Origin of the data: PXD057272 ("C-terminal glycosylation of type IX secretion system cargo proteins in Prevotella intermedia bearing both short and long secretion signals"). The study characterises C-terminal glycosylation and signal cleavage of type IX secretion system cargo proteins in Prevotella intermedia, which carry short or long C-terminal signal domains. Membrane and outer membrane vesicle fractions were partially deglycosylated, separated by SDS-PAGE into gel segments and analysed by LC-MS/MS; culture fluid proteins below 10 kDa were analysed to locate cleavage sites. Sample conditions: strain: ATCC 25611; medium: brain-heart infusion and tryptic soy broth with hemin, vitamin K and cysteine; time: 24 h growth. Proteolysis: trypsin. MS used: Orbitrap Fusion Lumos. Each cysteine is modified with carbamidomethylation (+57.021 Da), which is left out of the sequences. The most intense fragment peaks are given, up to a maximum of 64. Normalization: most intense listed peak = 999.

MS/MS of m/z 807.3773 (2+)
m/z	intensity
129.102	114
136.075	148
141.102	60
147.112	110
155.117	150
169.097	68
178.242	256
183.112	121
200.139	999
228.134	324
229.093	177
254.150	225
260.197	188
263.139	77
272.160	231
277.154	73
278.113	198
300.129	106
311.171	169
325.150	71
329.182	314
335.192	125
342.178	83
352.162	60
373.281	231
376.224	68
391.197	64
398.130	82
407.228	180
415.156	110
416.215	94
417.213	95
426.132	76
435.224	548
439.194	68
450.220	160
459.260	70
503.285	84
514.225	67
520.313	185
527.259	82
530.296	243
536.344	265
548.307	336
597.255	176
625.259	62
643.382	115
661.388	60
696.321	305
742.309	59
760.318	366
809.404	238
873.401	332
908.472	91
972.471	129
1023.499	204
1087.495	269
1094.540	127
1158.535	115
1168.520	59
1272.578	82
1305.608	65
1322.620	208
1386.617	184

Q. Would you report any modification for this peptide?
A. Yes. Reportable: oxidation on M10 and deamidation on N11.

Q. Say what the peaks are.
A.
147.112 → y1 +K
335.192 → y3 +ST
450.220 → y4 +N(deam)
597.255 → y5 +M(ox)
760.318 → y6 +Y
873.401 → y7 +I
972.471 → y8 +V
1087.495 → y9 +D
1158.535 → y10 +A
1272.578 → y11 +N
1386.617 → y12 +N
228.134 → b2 +NI
342.178 → b3 +N
527.259 → b5 +NA
129.102 → y1-H2O
696.321 → y6-CH4SO
742.309 → y6-H2O
809.404 → y7-CH4SO
908.472 → y8-CH4SO
1023.499 → y9-CH4SO
1094.540 → y10-CH4SO
1322.620 → y12-CH4SO
325.150 → b3-NH3
439.194 → b4-NH3
625.259 → b6-NH3
200.139 → a2
300.129 → internal NNA
376.224 → internal VIY
415.156 → internal NNAD
426.132 → internal YM(ox)N(deam)
136.075 → imm(Y)

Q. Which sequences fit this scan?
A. NINNADVIYM(ox)N(deam)STK - 99%

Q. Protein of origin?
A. TonB-dependent receptor (CUC04_01990, A0A2G9IFD4), residues 677 to 690; it is shared, with other genes numbering 13.

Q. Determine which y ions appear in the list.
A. y1, y3, y4, y5, y6, y7, y8, y9, y10, y11 and y12.

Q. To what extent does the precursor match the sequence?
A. The calculated m/z comes out at 807.3774, for an error of -0.1 ppm.